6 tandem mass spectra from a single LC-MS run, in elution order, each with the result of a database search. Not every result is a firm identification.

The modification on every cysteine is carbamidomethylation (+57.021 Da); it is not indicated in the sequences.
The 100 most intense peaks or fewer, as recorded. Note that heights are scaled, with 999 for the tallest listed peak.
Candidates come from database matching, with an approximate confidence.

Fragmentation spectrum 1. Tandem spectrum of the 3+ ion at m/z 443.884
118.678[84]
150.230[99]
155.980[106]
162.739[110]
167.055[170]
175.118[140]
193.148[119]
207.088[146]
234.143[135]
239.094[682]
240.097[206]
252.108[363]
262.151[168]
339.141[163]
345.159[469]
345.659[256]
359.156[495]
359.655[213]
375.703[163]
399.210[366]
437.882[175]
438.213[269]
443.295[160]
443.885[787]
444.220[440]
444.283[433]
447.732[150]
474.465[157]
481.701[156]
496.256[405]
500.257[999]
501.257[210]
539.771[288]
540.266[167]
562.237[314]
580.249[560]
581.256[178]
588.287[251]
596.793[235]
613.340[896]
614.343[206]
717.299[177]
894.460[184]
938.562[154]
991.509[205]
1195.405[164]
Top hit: HNSPSGHLTHSR (almost certain, 99%)
Molecular formula: C54H84N22O18
Bond coverage: 10 of 11
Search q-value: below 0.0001
What each peak is:
ion	m/z
y1+	175.118
b2+	252.108
y2+	262.151
b3+	339.141
b7++	359.156
b7++ M+1	359.655
y6++	375.703
y3+	399.210
precursor-H2O+++	437.882
precursor-NH3+++	438.213
precursor+++	443.885
precursor+++ M+1	444.220
y8++	447.732
y9++	496.256
y4+	500.257
y4+ M+1	501.257
y10++	539.771
b6-H2O+	562.237
b6+	580.249
b6+ M+1	581.256
y11-NH3++	588.287
y11++	596.793
y5+	613.340
y5+ M+1	614.343
b7+	717.299
y8+	894.460
y9+	991.509

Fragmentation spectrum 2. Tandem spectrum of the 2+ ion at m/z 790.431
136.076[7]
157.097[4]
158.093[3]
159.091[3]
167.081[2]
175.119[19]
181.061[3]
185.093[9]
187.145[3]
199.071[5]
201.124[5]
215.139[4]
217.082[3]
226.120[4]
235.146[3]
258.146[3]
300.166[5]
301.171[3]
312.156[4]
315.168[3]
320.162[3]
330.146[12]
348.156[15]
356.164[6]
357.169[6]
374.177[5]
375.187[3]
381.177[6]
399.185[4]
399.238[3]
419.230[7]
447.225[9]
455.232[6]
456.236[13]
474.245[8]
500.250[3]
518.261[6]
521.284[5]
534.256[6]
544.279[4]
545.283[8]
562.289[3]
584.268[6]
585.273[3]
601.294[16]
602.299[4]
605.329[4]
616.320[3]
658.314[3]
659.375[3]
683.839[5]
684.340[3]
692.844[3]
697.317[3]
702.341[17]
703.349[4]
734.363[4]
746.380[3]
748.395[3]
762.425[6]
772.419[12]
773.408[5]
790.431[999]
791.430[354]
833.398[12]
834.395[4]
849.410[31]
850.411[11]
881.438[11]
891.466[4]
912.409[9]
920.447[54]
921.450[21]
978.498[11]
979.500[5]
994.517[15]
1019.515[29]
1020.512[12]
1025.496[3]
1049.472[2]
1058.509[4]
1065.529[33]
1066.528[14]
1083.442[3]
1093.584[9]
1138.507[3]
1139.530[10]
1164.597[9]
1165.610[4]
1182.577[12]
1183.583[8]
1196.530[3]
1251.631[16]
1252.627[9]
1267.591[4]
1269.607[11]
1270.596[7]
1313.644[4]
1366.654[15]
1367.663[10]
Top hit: not identified
Some peaks fit a peptide that may have been co-isolated: SGESQVLFETEISR (2+), giving y1+ 175.119, y5+ 605.329, y6+ 734.363, y7+ 881.438, y8+ 994.517, y9+ 1093.584

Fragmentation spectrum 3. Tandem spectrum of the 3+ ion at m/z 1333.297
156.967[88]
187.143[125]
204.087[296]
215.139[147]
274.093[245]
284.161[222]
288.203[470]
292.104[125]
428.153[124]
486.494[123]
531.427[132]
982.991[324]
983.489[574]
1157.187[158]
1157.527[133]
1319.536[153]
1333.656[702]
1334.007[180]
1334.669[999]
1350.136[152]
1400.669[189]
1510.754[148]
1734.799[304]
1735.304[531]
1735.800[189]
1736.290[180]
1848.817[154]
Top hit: no confident match

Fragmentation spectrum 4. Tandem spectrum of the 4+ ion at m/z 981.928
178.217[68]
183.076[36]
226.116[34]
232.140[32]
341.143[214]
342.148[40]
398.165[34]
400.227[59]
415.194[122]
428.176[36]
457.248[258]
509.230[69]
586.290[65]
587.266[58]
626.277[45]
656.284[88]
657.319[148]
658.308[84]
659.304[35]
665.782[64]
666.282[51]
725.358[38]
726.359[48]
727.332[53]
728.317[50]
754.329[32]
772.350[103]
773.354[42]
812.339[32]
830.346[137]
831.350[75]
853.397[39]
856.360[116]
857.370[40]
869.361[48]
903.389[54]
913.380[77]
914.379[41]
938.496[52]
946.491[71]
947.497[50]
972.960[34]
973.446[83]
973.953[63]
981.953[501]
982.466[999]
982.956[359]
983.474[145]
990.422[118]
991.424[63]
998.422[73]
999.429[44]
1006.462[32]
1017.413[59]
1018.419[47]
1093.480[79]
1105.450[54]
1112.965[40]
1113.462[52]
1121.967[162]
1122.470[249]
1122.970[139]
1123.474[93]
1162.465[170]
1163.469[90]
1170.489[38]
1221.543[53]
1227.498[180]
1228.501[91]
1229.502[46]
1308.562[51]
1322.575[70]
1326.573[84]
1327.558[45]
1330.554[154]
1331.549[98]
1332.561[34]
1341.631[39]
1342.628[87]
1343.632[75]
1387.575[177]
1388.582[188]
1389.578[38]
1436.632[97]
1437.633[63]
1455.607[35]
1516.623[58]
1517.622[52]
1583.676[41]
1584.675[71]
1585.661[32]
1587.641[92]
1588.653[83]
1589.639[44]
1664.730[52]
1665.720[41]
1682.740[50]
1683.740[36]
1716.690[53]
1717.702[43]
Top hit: unidentified

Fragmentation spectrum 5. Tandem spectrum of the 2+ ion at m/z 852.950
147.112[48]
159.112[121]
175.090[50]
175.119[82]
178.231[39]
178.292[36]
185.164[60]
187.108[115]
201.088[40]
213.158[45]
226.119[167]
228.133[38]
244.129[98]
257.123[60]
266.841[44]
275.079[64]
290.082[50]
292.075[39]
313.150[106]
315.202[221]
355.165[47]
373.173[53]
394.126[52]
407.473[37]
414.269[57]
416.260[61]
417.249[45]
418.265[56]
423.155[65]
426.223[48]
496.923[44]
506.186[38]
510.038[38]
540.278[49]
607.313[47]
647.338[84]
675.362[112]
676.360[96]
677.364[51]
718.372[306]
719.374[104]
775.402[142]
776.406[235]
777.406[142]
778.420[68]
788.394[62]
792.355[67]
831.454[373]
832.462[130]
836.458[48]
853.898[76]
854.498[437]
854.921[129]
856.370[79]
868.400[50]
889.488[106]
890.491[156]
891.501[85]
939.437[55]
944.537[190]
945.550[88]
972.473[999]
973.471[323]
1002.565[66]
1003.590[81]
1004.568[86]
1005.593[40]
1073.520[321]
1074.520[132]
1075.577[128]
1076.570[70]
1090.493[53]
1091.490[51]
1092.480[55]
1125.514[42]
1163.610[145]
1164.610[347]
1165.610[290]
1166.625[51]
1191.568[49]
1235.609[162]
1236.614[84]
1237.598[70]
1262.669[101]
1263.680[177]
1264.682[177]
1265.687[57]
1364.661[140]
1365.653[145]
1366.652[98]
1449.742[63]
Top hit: unknown

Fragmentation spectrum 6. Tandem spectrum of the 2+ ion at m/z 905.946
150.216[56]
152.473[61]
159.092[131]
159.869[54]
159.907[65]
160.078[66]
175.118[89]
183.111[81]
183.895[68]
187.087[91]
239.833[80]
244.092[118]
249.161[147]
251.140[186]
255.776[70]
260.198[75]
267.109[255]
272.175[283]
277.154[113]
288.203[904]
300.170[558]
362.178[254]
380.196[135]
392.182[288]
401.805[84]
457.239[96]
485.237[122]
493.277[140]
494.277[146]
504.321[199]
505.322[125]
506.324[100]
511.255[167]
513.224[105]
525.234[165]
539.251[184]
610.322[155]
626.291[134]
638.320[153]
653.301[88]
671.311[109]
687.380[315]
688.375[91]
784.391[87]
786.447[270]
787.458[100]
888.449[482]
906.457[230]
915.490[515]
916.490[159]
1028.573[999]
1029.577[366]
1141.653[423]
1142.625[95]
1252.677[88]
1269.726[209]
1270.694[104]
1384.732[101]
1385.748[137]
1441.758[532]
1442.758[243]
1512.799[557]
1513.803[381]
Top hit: unknown
Some peaks fit a peptide that may have been co-isolated: LWAGDQILEVNGIDLR (2+), giving y1+ 175.118, y2+ 288.203, b2+ 300.170, b6+ 671.311, y6+ 687.380, y7+ 786.447, y8+ 915.490, y9+ 1028.573, y10+ 1141.653, y13+ 1441.758, y14+ 1512.799

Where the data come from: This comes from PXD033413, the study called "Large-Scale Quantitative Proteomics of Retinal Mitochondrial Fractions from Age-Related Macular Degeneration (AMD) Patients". The sample was sourced from Homo sapiens. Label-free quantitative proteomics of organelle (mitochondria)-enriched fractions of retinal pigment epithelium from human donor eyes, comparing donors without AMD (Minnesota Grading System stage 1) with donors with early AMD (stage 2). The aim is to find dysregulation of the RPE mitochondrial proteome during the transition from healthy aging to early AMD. Recorded for this sample: material: retinal pigment epithelium, organelle-enriched fraction; clinical group: early AMD (Minnesota Grading System stage 2). The digesting enzyme was trypsin. MS/MS acquired on Orbitrap Fusion Lumos.